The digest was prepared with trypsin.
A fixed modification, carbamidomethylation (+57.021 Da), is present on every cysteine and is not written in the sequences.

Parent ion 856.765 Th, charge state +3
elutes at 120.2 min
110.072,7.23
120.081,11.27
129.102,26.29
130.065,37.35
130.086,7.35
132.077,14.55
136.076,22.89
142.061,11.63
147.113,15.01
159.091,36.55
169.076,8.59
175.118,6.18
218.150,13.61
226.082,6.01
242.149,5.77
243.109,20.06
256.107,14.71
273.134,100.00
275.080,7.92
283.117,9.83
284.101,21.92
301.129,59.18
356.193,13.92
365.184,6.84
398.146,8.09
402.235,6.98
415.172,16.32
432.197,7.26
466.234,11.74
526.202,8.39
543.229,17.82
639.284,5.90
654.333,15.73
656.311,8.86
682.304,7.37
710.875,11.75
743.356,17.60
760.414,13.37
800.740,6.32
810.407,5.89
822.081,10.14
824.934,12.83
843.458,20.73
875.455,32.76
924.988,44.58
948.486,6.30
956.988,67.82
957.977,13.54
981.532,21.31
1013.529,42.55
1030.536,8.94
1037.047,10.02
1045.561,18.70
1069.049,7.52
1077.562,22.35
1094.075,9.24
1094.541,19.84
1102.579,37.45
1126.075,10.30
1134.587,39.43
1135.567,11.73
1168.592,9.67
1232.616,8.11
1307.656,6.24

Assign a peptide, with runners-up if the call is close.
NWNQLYTEVLGRPTTLSETM[Oxidation]AK
Probability correct: 99%

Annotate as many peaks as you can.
{"273.134": "a2", "956.988": "y17^2", "301.129": "b2", "924.988": "y17-64^2", "1013.529": "y18^2", "1134.587": "y20^2", "1102.579": "y20-64^2", "159.091": "imm(W)", "875.455": "y16^2", "129.102": "y1-18", "136.076": "imm(Y)", "1077.562": "y19^2", "284.101": "b2-17", "981.532": "y18-64^2", "843.458": "y16-64^2", "243.109": "internal NQ", "1094.541": "y10", "1045.561": "y19-64^2", "543.229": "b4", "415.172": "b3", "654.333": "y12^2", "147.113": "y1", "356.193": "internal NQL", "218.150": "y2", "760.414": "y14^2", "824.934": "y15^2", "710.875": "y13^2", "466.234": "y4", "1126.075": "y20-17^2", "283.117": "b2-18", "1030.536": "y10-64", "656.311": "b5", "526.202": "b4-17", "1232.616": "y11-18", "398.146": "b3-17", "1069.049": "y19-17^2", "682.304": "y6", "130.086": "y1-17", "402.235": "y4-64", "365.184": "y3", "948.486": "y17-17^2", "1307.656": "y12", "639.284": "b5-17", "242.149": "internal QL"}

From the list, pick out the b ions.
b2, b3, b4 and b5.

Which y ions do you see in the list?
y1, y2, y3, y4, y6, y10, y12, y13, y14, y15, y16, y17, y18, y19 and y20.

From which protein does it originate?
UDP-glucuronosyltransferase (Ugt2b34, Q8K154), residues 234 to 255.

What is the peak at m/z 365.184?
Identity of m/z 365.184: y3 - the last 3 residues (MAK), charge 1+.